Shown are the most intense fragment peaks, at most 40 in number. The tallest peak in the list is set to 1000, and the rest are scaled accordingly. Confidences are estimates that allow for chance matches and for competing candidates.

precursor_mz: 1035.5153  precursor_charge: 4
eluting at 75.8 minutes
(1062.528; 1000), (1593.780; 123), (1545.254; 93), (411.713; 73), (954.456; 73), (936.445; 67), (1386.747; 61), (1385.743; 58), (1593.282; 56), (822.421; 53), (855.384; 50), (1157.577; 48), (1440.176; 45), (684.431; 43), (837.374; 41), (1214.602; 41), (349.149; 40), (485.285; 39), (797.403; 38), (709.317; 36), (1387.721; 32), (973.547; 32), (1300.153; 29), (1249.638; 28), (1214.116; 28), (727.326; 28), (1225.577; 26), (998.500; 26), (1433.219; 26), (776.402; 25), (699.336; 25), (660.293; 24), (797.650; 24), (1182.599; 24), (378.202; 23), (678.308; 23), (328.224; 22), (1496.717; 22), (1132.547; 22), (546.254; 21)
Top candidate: LYTEGYQVPPGATYTAIEAPKGEFGVYLVSDGSSRPYR
Confidence in the match: 60%
Interpreted peaks:
1062.528 → y30+++
1593.780 → y30++ 13C
411.713 → y7++
954.456 → b8+
936.445 → b8-H2O+
1593.282 → y30++
822.421 → y7+
855.384 → b7+
1157.577 → y21++
837.374 → b7-H2O+
349.149 → int GYQ
709.317 → b6-H2O+
1300.153 → y24++
1249.638 → y23++
1214.116 → y22++
727.326 → b6+
699.336 → a6+
378.202 → b3+
546.254 → b5-H2O+

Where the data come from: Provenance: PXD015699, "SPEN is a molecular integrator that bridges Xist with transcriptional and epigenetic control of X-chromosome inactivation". The sample was sourced from Mus musculus. Experimental condition: material: nuclear extract; extract: GFP-trap immunoprecipitate. The digesting enzyme was trypsin. Acquired on Q Exactive HF-X with HCD.